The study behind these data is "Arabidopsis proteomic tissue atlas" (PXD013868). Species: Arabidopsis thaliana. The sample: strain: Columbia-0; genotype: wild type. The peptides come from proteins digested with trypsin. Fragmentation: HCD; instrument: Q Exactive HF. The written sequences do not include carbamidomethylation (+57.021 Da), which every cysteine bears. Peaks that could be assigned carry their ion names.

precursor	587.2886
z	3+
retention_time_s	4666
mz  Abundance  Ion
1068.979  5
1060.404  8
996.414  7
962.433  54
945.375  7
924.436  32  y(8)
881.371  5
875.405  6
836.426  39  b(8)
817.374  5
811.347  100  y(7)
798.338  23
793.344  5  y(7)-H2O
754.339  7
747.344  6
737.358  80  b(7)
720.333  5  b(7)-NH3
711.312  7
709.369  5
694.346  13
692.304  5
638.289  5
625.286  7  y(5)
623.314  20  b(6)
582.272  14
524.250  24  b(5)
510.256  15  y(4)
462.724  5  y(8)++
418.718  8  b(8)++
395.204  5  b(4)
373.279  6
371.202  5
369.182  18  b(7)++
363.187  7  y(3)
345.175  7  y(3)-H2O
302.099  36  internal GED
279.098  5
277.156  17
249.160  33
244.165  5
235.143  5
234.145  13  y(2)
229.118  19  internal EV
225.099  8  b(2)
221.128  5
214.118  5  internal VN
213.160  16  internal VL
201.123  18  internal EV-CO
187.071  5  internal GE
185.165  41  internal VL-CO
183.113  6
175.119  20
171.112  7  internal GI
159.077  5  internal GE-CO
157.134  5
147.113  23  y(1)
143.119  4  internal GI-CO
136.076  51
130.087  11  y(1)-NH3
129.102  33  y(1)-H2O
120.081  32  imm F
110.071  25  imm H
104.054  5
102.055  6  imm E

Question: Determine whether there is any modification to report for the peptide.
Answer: Negative.

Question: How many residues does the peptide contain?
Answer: Length: 16 residues.

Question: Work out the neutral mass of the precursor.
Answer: 1758.844 Da = 3 × (m/z − 1.00728).

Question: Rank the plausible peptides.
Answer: SHGIEVNVLGEDFESK
Conf.: very strong
Close rivals: none found